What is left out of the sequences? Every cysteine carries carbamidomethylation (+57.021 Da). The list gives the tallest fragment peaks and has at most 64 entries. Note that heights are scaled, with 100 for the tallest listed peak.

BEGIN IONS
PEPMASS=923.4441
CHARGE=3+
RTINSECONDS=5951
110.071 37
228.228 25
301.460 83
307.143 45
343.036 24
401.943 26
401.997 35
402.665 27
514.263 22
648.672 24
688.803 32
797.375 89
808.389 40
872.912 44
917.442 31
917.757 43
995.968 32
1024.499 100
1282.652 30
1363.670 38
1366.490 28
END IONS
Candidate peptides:
1. RDELPADLNPLEHDFVEDKEVCK [0.90]
Modifications: only the fixed ones | Elemental formula: C119H186N32O42S | Mass error: -0.7 ppm | Order taken from the database: R1-L4, P5-D7, L8-N9, P10-E12, H13-D14, F15-E17, D18-V21, C22-K23
Explained peaks: 307.14 (y2); 872.91 (y14²⁺); 514.26 (b4); 797.38 (b7); 1024.50 (b9); 1363.67 (b12); 808.39 (b14²⁺); 995.97 (b17²⁺); 917.44 (prec-H2O³⁺); 917.76 (prec-NH3³⁺); 110.07 (imm. H)

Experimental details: Species of origin: Sus scrofa domesticus. Peptides were generated by digestion with trypsin. Acquisition details: instrument Q Exactive HF, fragmentation HCD.